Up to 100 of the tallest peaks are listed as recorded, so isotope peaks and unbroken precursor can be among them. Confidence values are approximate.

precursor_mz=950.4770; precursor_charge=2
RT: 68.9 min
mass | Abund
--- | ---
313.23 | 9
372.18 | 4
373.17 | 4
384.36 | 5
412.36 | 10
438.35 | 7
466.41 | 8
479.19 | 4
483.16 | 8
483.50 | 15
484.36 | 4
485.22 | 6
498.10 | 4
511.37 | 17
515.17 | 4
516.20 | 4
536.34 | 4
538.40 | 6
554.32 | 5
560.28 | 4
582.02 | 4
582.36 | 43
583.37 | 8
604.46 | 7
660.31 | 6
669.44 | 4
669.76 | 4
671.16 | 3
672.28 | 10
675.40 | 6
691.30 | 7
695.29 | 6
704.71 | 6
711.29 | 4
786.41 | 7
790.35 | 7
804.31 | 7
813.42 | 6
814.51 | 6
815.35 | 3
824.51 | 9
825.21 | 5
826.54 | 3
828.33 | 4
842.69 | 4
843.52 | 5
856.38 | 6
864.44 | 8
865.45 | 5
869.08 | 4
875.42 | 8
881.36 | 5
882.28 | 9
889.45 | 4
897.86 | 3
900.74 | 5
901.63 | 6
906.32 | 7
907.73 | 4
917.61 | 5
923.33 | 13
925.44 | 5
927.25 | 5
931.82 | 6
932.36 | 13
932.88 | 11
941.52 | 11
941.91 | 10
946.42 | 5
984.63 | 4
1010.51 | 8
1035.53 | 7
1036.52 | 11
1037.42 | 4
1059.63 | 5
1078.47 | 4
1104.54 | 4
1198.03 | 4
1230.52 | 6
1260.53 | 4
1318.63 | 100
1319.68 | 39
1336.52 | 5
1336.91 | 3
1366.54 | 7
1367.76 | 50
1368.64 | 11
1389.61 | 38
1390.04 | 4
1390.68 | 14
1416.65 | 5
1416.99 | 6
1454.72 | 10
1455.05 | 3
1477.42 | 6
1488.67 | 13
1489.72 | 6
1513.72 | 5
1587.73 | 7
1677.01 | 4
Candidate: AAAVVVAPGGASYNPEEAAR (confidence 99%)
Backbone bonds with an ion: 8 of 19; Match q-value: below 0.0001; Protein match: Ribosome biogenesis protein NOP53 (AB1Y20_019794, A0AB34JS24); Protein positions: 149-168; Order not fixed by the main ion series: A1-V4, P8-A11, S12-Y13, P15-E16, E17-R20
Marked peaks:
* 313.23 = b4
* 384.36 = a5
* 412.36 = b5
* 511.37 = b6
* 582.36 = b7
* 583.37 = b7 iso1
* 672.28 = y6
* 695.29 = y14²⁺
* 786.41 = y7
* 864.44 = b11
* 865.45 = b11 iso1
* 932.36 = y8-NH3
* 941.52 = p-H2O²⁺
* 1036.52 = y9
* 1037.42 = y9 iso1
* 1318.63 = y13
* 1319.68 = y13 iso1
* 1389.61 = y14
* 1454.72 = b16
* 1488.67 = y15
* 1489.72 = y15 iso1
* 1587.73 = y16

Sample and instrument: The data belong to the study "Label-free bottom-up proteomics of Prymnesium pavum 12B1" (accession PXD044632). Biological source: Prymnesium parvum. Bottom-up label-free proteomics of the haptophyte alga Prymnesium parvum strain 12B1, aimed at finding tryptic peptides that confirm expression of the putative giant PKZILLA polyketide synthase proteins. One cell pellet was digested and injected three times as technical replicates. Sample conditions: strain: 12B1; material: lyophilized cell pellet; extract: tryptic peptides (urea/SDS lysate). Digestion protease: trypsin. How were the spectra acquired? On Orbitrap Fusion, using CID. Fragments were measured at unit resolution, so match them within 0.5 m/z.